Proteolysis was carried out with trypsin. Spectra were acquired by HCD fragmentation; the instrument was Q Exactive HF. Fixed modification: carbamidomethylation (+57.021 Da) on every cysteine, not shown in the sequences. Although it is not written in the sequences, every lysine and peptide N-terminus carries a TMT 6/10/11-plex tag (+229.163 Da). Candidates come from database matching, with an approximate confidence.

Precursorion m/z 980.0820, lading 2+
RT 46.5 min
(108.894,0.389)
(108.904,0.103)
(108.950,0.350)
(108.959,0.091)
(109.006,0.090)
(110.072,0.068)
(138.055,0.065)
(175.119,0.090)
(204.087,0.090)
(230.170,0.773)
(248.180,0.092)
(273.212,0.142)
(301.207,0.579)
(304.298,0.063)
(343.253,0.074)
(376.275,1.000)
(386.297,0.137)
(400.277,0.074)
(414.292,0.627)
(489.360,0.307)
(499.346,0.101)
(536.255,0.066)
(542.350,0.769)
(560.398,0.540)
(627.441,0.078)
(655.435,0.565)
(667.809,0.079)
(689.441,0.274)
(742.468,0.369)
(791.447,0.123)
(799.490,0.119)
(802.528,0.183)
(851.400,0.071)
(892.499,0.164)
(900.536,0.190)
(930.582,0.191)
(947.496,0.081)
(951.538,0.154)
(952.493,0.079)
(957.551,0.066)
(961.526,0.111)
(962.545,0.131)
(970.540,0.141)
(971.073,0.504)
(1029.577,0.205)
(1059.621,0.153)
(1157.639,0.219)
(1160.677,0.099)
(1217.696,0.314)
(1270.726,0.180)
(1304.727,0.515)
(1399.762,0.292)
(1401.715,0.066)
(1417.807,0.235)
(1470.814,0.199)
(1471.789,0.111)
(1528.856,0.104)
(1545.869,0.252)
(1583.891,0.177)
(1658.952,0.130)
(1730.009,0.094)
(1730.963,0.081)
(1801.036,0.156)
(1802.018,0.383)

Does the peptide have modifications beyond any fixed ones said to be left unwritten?
None to report.

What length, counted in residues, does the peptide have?
The peptide is 14 residues long.

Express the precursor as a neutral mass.
The expression (m/z − 1.00728) × 2 evaluates to 1958.149 Da.

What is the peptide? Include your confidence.
AIQLSGTEQLEALK, 99%

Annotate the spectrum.
230.170  intact tag
273.212  a1
301.207  b1
376.275  y1
386.297  a2
414.292  b2
489.360  y2
542.350  b3
560.398  y3
627.441  a4
655.435  b4
689.441  y4
742.468  b5
799.490  b6
802.528  y5
900.536  b7
930.582  y6
971.073  prec-18^2
1029.577  b8
1059.621  y7
1157.639  b9
1160.677  y8
1217.696  y9
1270.726  b10
1304.727  y10
1399.762  b11
1417.807  y11
1470.814  b12
1528.856  y12-17
1545.869  y12
1583.891  b13
1658.952  y13

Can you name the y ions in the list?
y1, y2, y3, y4, y5, y6, y7, y8, y9, y10, y11, y12 and y13.

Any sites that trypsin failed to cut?
Zero missed sites.